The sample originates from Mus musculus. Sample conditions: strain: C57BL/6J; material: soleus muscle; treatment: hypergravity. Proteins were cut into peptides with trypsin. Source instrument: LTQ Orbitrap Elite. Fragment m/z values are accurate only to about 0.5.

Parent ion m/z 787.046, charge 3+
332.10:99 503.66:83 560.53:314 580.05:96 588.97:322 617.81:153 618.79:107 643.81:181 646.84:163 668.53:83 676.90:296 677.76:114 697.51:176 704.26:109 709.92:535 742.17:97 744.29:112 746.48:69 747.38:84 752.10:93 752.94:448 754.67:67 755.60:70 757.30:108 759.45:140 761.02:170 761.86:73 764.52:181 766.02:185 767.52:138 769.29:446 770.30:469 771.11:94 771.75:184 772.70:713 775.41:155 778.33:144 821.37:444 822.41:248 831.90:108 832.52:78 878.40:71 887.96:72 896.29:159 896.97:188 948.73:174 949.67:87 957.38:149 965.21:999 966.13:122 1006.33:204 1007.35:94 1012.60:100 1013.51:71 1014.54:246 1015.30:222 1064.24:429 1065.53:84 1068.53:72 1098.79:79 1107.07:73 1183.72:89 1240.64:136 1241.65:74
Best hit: TMVVHEKQD(cam)DLGKGGNEESTK 0.35; alternatively TMVVHEK(cam)QDDLGKGGNEESTK 0.15; alternatively TMVVHEKQDD(cam)LGKGGNEESTK 0.15; alternatively other 0.35
Observed mass: 2358.116 Da
Peaks accounted for (top candidate):
* 332.10 = b3
* 560.53 = y11++
* 617.81 = y12++
* 643.81 = y17+++
* 668.53 = b11-H2O++
* 709.92 = y19+++
* 746.48 = y7-H2O
* 747.38 = y7-NH3
* 761.02 = b13-H2O++
* 764.52 = y7
* 770.30 = b13++
* 821.37 = y8
* 822.41 = y8 isotope
* 831.90 = y15++
* 948.73 = b17++
* 965.21 = y17++
* 1014.54 = y18++
* 1064.24 = y19++
* 1107.07 = b20++
* 1240.64 = b10
* 1241.65 = b10 isotope